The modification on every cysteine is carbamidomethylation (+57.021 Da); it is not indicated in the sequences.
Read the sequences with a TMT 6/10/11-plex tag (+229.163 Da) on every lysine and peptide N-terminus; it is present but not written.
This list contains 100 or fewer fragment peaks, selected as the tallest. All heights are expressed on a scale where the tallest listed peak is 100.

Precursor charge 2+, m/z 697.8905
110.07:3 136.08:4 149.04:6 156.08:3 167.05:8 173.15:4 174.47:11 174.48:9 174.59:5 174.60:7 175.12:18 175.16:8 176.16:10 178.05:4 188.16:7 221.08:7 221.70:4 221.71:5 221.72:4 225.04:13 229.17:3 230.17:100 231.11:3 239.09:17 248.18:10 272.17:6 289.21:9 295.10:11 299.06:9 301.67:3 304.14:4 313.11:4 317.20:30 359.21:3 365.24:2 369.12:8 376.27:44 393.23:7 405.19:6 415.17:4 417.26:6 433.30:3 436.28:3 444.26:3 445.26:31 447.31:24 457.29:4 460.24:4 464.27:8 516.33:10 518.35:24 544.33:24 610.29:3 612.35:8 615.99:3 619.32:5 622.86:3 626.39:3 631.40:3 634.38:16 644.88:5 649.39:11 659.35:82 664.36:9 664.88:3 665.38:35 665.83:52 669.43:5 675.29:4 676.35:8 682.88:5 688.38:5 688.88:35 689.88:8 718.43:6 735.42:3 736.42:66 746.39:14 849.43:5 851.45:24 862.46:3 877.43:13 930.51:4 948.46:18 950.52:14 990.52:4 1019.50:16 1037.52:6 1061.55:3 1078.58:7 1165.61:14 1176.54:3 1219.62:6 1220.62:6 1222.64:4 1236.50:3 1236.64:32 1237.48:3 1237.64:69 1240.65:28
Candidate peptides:
#1 SQVDSMAAK (0.99)
Formula: C53[13C]8H105N13[15N]2O19S; Backbone bonds with an ion: 8 of 8; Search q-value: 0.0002; From protein: ATP synthase subunit b (atpF, A0A6P1ZK33); Species: Oceanidesulfovibrio marinus; Neutral mass: 1393.766 Da; Order not fixed by the main ion series: none
Fragment assignments:
  230.17 cleaved tag
  659.35 b4
  736.42 y5
  376.27 y1
  688.88 prec-H2O++
  445.26 b2
  317.20 b1
  447.31 y2
  851.45 y6
  544.33 b3
  518.35 y3
  948.46 b7
  1019.50 b8
  950.52 y7
  746.39 b5
  877.43 b6
  649.39 y4
  516.33 a3
  289.21 a1
  1078.58 y8
  417.26 a2
  849.43 a6
  1061.55 y8-NH3

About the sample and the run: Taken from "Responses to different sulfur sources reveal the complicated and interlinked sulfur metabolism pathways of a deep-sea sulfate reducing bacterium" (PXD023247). The sample analysed here came from Oceanidesulfovibrio marinus. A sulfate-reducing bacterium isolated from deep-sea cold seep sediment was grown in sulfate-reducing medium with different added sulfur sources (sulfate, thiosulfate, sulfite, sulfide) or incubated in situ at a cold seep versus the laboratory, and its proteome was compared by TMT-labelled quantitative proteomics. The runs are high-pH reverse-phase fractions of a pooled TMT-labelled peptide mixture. The sample: run type: fraction series; strain: CS1; material: cells. Digest: trypsin. Acquisition details: instrument Q Exactive Plus, fragmentation HCD.